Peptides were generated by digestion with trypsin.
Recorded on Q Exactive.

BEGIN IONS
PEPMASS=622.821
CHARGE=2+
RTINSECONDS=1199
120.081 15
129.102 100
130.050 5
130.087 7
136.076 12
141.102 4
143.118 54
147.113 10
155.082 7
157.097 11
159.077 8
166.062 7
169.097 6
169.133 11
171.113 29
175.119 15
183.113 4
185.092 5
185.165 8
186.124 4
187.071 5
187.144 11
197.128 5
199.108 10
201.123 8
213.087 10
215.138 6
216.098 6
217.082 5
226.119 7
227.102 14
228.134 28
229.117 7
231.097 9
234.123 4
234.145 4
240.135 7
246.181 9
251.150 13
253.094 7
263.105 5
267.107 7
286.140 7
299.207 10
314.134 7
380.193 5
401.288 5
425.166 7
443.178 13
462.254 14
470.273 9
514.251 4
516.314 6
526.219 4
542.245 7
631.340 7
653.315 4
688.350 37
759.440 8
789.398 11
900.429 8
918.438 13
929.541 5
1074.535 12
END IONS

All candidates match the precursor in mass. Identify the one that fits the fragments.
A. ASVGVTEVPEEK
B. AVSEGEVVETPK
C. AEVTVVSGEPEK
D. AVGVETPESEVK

D (AVGVETPESEVK). b and y ions matched to peaks: 2 for A, 4 for B, 1 for C and 9 for D.

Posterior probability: 99%
Marked peaks:
129.102,y1-H2O
130.087,y1-NH3
143.118,a2
147.113,y1
171.113,b2
228.134,b3
246.181,y2
286.140,internal-GVE
314.134,internal-PES
443.178,internal-PESE
462.254,y4
542.245,internal-PESEV
688.350,y6
789.398,y7
900.429,y8-H2O
918.438,y8
1074.535,y10